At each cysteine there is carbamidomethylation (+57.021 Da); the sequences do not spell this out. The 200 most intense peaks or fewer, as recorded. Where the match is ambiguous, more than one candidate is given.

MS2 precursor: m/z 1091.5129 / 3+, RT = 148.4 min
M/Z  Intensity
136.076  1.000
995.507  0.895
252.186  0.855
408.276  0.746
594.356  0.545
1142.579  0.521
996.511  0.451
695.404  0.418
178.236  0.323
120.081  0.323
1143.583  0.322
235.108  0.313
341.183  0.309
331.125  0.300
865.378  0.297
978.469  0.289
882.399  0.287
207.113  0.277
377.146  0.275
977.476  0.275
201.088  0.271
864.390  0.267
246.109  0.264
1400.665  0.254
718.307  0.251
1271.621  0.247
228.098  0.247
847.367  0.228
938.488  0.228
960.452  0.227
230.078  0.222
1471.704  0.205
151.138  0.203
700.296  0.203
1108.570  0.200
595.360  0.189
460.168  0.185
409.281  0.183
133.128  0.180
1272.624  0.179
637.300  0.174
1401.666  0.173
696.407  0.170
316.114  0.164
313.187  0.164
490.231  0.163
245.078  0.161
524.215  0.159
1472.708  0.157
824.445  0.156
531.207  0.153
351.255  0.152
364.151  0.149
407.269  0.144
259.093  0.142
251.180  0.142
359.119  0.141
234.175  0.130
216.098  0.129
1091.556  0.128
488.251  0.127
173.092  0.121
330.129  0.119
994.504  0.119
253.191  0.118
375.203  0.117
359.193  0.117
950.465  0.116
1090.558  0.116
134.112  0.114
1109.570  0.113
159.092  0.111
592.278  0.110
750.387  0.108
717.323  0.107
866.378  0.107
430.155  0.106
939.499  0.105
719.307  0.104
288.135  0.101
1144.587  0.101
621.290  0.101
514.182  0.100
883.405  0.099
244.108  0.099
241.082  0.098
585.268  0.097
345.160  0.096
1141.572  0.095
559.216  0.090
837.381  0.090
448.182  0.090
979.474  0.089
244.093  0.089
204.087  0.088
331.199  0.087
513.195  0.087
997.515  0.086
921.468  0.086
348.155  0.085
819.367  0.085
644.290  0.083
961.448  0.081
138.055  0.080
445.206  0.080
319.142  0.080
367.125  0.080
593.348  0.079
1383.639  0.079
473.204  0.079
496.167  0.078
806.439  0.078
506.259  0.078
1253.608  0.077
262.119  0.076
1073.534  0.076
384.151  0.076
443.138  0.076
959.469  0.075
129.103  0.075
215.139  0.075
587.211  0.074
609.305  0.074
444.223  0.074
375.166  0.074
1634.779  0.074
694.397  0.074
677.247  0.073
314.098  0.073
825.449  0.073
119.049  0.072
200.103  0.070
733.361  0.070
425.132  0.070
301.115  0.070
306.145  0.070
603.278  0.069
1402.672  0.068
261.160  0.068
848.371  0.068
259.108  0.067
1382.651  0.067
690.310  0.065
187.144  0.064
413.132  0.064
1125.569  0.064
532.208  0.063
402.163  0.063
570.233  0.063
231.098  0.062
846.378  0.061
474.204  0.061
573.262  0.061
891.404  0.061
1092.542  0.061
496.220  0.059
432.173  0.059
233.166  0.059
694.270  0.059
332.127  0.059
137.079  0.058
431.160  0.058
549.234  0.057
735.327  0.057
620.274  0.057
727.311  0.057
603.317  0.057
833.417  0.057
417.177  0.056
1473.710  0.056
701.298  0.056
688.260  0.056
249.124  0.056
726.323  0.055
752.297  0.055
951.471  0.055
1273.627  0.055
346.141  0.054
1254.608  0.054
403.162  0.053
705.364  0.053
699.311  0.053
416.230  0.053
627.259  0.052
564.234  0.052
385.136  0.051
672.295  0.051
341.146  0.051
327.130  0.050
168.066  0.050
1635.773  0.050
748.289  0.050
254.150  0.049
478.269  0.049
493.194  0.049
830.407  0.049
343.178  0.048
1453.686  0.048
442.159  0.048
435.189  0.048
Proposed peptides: {"SGTIFDNFLITNDEAYAEEFGNETWGVTK[Label:2H(4)]": 0.99}
Error: +1.0 ppm | Matched intensity: 71% | Bonds covered: 21 of 28 | Protein's organism: Homo sapiens | Measured neutral mass: 3271.517 Da
Annotation:
120.081  Imm-F
133.128  y1-H2O
134.112  y1-NH3
136.076  Imm-Y
137.079  Imm-Y M+1
151.138  y1
159.092  Imm-W
173.092  int EA-CO
187.144  int TI-CO
201.088  int EA
207.113  int AY-CO
215.139  int TI
216.098  int TN
228.098  b3-H2O
230.078  int DN
231.098  int ET
233.166  int IF-CO
234.175  y2-H2O
235.108  int AY
241.082  int EE-H2O
244.093  int NE
244.108  int WG
245.078  int DE
246.109  b3
252.186  y2
253.191  y2 M+1
259.093  int EE
261.160  int IF
262.119  int NF
288.135  int TW
301.115  int GNE
306.145  int AYA
316.114  int DEA
319.142  int FGN
330.129  int AEE
331.125  int TND
331.199  a4
332.127  int TND M+1
341.183  b4-H2O
343.178  int WGV
346.141  int EAY-H2O
351.255  y3
359.119  int NDE
359.193  b4
364.151  int EAY
375.203  int NFL
377.146  int FDN
402.163  int GNET
408.276  y4
409.281  y4 M+1
417.177  int ETW
430.155  int NDEA
431.160  int NDEA M+1
435.189  int EAYA
444.223  int TWGV
448.182  int EFGN
460.168  int TNDE
478.269  a5
488.251  b5-H2O
490.231  int IFDN
493.194  int YAEE
506.259  b5
524.215  int FDNF
594.356  y5
595.360  y5 M+1
603.278  b6-H2O
621.290  b6
695.404  y6
696.407  y6 M+1
717.323  b7-H2O
718.307  b7-NH3
719.307  b7-NH3 M+1
735.327  b7
806.439  y7-H2O
824.445  y7
825.449  y7 M+1
864.390  b8-H2O
865.378  b8-NH3
866.378  b8-NH3 M+1
882.399  b8
883.405  b8 M+1
921.468  y8-NH3
938.488  y8
939.499  y8 M+1
977.476  b9-H2O
995.507  y9
996.511  y9 M+1
997.515  y9 M+2
1108.570  b10
1109.570  b10 M+1
1142.579  y10
1143.583  y10 M+1
1144.587  y10 M+2
1253.608  y11-H2O
1254.608  y11-H2O M+1
1271.621  y11
1272.624  y11 M+1
1273.627  y11 M+2
1382.651  y12-H2O
1383.639  y12-NH3
1400.665  y12
1401.666  y12 M+1
1402.672  y12 M+2
1453.686  y13-H2O
1471.704  y13
1472.708  y13 M+1
1473.710  y13 M+2
1634.779  y14
1635.773  y14 M+1

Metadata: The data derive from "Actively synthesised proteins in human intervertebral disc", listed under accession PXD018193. Sampled organism(s): Homo sapiens. Sample conditions: material: nucleus pulposus; clinical group: adolescent idiopathic scoliosis (young, non-degenerated); treatment: ex vivo explant culture with heavy arginine and lysine in hypoxia (1% oxygen); time: 7 days; medium: arginine- and lysine-free alpha-MEM with 10% dialysed FBS, Arg6 and Lys4. Proteins were proteolysed with trypsin. Tandem mass spectra were obtained on Orbitrap Fusion Lumos by means of HCD fragmentation.